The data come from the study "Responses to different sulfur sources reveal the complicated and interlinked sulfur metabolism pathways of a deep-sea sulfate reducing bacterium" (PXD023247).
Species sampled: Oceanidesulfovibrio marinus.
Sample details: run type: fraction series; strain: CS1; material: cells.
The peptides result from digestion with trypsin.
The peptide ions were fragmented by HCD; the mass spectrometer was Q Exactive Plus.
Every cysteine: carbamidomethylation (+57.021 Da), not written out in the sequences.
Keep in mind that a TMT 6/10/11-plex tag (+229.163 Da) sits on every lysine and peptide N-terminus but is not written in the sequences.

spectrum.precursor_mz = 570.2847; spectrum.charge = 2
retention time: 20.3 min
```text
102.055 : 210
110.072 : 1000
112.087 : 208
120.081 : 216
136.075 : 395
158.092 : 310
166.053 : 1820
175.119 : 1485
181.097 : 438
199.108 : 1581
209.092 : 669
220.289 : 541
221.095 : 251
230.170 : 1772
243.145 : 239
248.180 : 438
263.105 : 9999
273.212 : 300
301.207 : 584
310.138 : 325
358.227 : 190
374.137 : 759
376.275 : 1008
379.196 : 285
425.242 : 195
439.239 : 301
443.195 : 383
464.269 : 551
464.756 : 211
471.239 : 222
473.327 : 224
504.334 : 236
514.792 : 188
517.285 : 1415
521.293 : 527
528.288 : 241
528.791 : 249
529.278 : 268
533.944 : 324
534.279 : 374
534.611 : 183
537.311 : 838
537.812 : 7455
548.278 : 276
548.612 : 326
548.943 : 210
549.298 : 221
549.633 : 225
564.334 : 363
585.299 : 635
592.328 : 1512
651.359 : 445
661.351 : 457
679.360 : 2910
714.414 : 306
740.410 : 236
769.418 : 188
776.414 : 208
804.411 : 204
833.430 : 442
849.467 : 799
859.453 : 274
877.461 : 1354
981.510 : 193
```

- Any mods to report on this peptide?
  Yes, oxidation on M9.

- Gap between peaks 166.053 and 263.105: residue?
  The observed gap, 97.052, agrees with the residue mass of proline (P), 97.053.

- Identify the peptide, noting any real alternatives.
  AYGASPTPM(ox)
Confidence in the match: 0.99
Other possibilities: none in contention

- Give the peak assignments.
  m/z 263.105: y2
m/z 679.360: b5
m/z 166.053: y1
m/z 230.170: tag ion
m/z 199.108: y2-CH4SO
m/z 592.328: b4
m/z 877.461: b7
m/z 849.467: a7
m/z 301.207: b1
m/z 464.269: b2
m/z 521.293: b3
m/z 661.351: b5-H2O
m/z 136.075: Y immonium
m/z 443.195: y4-H2O
m/z 564.334: a4
m/z 273.212: a1
m/z 859.453: b7-H2O
m/z 102.055: y1-CH4SO
m/z 776.414: b6